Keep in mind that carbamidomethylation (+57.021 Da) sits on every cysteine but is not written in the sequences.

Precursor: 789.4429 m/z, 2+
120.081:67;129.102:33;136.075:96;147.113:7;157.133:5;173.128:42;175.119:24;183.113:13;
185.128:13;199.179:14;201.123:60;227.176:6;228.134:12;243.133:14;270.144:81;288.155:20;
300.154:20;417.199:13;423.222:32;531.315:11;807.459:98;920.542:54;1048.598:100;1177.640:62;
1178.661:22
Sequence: ISSLEGALGTLLFEK 99%
Modified residues: none | Matched intensity: 82% | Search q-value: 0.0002 | Organism: Pseudomonas putida | Precursor neutral mass: 1576.871 Da | Order not fixed by the main ion series: I1-S2, G6-A7, G9-L12, F13-E14
Annotated peaks: 120.081 -> imm F, 129.102 -> y1-H2O, 147.113 -> y1, 157.133 -> int. AL-CO, 173.128 -> a2, 183.113 -> b2-H2O, 185.128 -> int. AL, 199.179 -> int. LL-CO, 201.123 -> b2, 227.176 -> int. LL, 243.133 -> int. LE, 270.144 -> b3-H2O, 288.155 -> b3, 300.154 -> int. LEG, 417.199 -> int. SSLE, 423.222 -> y3, 807.459 -> y7, 920.542 -> y8, 1048.598 -> y10, 1177.640 -> y11

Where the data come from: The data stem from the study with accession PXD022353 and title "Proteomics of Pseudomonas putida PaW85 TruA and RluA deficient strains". Origin (species): Pseudomonas putida KT2440. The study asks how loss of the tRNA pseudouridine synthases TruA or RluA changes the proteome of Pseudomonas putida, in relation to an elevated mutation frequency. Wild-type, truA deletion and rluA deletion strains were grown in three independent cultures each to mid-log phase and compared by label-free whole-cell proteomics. Protein cleavage by trypsin. Instrument | LTQ Orbitrap XL.